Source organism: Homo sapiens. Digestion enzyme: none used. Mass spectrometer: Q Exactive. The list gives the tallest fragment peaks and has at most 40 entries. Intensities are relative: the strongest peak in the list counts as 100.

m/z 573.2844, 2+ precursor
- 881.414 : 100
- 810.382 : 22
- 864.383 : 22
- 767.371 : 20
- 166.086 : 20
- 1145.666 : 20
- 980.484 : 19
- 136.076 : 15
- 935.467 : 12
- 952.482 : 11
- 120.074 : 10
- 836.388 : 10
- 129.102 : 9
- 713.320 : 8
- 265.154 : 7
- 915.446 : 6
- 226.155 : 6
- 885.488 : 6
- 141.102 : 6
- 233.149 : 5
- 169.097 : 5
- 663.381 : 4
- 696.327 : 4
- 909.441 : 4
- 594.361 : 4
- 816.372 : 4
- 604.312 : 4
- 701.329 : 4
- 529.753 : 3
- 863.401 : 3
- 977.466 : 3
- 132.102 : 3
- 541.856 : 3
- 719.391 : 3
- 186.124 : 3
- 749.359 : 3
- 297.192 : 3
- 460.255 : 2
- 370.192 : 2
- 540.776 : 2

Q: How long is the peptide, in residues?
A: Peptide length = 10 residues.

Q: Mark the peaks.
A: {"166.09": "y1", "265.15": "y2", "977.47": "y8", "169.10": "b2", "297.19": "b3", "460.26": "b4", "604.31": "b6", "767.37": "b7", "881.41": "b8", "980.48": "b9", "749.36": "b7-18", "863.40": "b8-18", "864.38": "b8-17", "141.10": "a2", "952.48": "a9", "226.16": "internal PK", "136.08": "imm Y"}

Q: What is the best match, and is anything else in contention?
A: {"APKYGSYNVF": 0.99}

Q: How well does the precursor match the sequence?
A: Theoretical m/z 573.2849; mass error -0.9 ppm.